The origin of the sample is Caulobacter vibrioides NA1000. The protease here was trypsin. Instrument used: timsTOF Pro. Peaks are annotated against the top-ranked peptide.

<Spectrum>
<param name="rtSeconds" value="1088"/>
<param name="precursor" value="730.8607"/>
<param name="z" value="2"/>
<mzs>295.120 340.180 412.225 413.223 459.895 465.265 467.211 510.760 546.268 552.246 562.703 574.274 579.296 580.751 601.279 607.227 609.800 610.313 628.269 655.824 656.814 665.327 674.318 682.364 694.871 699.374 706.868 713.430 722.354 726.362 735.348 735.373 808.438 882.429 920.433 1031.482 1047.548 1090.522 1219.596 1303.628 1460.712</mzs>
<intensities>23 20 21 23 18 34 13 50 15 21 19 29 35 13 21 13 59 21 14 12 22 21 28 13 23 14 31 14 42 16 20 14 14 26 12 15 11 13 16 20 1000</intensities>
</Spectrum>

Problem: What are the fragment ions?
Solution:
y3	413.223
y10²⁺	574.274
b6	579.296
y11-NH3²⁺	601.279
y11²⁺	609.800
y12-H2O²⁺	665.327
y12²⁺	674.318
precursor-NH3²⁺	722.354
b7	726.362
y6	735.373
y7	882.429
b9	920.433
b10-NH3	1031.482
y9	1090.522
precursor	1460.712

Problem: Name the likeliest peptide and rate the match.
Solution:
- LEAGAHFGHQTHR, 99%